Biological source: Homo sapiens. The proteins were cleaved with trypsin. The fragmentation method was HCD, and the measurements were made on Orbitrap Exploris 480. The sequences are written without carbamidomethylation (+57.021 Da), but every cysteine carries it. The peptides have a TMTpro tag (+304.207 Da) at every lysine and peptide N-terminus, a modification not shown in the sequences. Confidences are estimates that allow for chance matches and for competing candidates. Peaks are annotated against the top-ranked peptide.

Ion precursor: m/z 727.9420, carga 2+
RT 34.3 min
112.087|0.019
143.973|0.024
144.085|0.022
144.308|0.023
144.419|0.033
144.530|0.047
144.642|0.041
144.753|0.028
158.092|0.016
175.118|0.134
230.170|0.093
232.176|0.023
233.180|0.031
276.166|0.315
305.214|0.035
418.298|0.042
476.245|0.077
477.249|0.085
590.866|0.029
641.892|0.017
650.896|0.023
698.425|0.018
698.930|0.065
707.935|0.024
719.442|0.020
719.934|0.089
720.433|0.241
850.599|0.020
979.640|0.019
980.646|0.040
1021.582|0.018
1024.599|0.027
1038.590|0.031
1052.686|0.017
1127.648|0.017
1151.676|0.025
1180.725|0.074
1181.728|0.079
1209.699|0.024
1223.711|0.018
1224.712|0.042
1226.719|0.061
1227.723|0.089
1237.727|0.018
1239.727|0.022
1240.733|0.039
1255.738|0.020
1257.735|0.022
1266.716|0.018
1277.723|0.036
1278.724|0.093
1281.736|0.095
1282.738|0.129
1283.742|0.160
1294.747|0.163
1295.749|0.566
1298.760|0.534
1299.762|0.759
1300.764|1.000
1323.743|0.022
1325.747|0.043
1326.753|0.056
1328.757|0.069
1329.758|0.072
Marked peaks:
175.118: y1+ +R
276.166: y2+ +T
476.245: y4+ +AE
418.298: b1+ +L
850.599: b2+ +K
979.640: b3+ +E
158.092: y1-NH3+
112.087: immonium R-NH3
305.214: cleaved tag
Top hit: LKEAETR
Match probability: 90%
PTMs: only the fixed ones
Precursor error: -3.8 ppm
Explained intensity: 11%
Backbone bonds with an ion: 5 of 6
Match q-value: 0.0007
Precursor neutral mass: 1453.869 Da
Order not fixed by the main ion series: A4-E5